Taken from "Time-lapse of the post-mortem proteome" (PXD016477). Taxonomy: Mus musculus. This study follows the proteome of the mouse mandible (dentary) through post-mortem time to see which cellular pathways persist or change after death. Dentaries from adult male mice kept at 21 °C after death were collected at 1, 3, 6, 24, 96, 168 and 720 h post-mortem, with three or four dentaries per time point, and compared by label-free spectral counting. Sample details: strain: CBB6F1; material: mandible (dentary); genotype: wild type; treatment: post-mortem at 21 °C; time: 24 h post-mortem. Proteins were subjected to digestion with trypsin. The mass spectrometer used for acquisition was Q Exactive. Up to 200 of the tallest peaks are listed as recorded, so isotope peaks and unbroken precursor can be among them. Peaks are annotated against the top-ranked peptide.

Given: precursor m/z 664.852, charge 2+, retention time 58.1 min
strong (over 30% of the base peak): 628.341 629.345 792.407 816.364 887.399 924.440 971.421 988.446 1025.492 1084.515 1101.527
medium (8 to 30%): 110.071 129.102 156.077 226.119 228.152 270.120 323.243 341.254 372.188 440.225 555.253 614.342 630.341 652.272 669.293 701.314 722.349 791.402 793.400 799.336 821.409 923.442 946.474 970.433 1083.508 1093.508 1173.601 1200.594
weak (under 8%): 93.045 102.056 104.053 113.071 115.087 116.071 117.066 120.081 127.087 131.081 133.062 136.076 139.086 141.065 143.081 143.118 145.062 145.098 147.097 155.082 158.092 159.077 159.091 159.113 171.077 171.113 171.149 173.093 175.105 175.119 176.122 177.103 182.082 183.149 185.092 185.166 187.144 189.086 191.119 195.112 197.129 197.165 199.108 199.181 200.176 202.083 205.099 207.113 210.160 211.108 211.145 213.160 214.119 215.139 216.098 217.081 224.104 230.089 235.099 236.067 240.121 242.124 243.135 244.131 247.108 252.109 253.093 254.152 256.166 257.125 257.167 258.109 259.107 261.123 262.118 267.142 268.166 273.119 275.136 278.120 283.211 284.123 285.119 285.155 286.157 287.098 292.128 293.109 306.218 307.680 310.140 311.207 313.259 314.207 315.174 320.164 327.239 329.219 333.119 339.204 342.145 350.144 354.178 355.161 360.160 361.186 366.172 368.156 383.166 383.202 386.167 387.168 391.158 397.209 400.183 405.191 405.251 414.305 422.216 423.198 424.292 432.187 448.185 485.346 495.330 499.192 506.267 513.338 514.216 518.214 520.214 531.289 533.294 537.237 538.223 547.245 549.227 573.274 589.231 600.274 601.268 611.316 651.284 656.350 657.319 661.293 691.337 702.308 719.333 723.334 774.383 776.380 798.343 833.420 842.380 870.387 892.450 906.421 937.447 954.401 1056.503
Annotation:
immonium H 110.071
immonium F 120.081
GL-CO internal 143.118
TA-CO internal 145.098
TA-H2O internal 155.082
y1 156.077
GL internal 171.113
TA internal 173.093
VI-CO internal 185.166
IT-CO internal 187.144
IT-H2O internal 197.129
a2 200.176
b2-H2O 210.160
b2-NH3 211.145
VI internal 213.160
IT internal 215.139
y2-H2O 252.109
y2-NH3 253.093
FN internal 262.118
y2 270.120
GLN internal 285.155
NDG internal 287.098
a3 313.259
VIT internal 314.207
b3-H2O 323.243
b3 341.254
y3-NH3 366.172
y3 383.202
NDGL internal 400.183
y4-H2O 422.216
y4-NH3 423.198
b4-H2O 424.292
y4 440.225
AFND internal 448.185
a5 485.346
b5-H2O 495.330
b5 513.338
y5-H2O 537.237
y5-NH3 538.223
y5 555.253
y6-H2O 651.284
y6-NH3 652.272
y6 669.293
y7-H2O 798.343
y7-NH3 799.336
y7 816.364
y8 887.399
y9-H2O 970.433
y9-NH3 971.421
y9 988.446
y10-H2O 1083.508
y10-NH3 1084.515
y10 1101.527
y11 1200.594
Call: KVITAFNDGLNH
Reliability: 99%
Other contenders: none in contention
Modifications: none
Monoisotopic mass: 1327.6884 Da
Matched intensity: 45%
Bonds covered: 11 of 11
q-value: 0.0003
Measured neutral mass: 1327.689 Da
Cleavage: one end was not made by the enzyme
Order not fixed by the main ion series: none